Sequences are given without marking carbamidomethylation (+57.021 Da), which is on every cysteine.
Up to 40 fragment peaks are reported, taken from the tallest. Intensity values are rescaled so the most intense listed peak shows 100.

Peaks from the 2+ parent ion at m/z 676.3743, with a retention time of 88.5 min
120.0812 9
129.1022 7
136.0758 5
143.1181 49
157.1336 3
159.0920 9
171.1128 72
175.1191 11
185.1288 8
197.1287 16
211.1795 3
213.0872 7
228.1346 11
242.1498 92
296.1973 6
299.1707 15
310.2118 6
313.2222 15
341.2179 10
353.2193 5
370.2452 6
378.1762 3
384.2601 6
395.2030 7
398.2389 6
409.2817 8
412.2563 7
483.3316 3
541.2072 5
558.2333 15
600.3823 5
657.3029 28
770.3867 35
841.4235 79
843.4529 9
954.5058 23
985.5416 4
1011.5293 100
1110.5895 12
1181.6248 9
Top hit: GLAVGIALVM(+31.99)YGR
Posterior probability: 90%
Calculated mass: 1350.7330 Da
Precursor error: +0.8 ppm
Share of listed intensity explained: 83%
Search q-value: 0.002
Source protein: 26S proteasome non-ATPase regulatory subunit 1 (PSMD1, Q99460)
Protein's organism: Homo sapiens
Order taken from the database: G1-L2, Y11-G12
Peak identities: 136.08 imm. Y, 143.12 a2, 157.13 internal-LA-CO, 171.11 b2, 175.12 y1, 185.13 internal-LA, 228.13 internal-AVG, 242.15 b3, 313.22 a4, 341.22 b4, 370.25 a5, 378.18 y3-NH3, 395.20 y3, 398.24 b5, 541.21 y4-NH3, 558.23 y4, 657.30 y5, 770.39 y6, 841.42 y7, 954.51 y8, 1011.53 y9, 1110.59 y10, 1181.62 y11

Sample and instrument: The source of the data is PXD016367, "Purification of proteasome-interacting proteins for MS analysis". The biological source of the sample is Homo sapiens. The study screens for proteins that interact with the proteasome in human HCT116 cells. Cells with an endogenous PSMD6-EGFP-3xFLAG knock-in and untagged wild-type cells were formaldehyde cross-linked, and proteasome complexes were affinity-purified with anti-FLAG beads for LC-MS/MS, with wild type as the background control. Enzymatic digestion was performed using trypsin. Instrument: Q Exactive (fragmentation by HCD).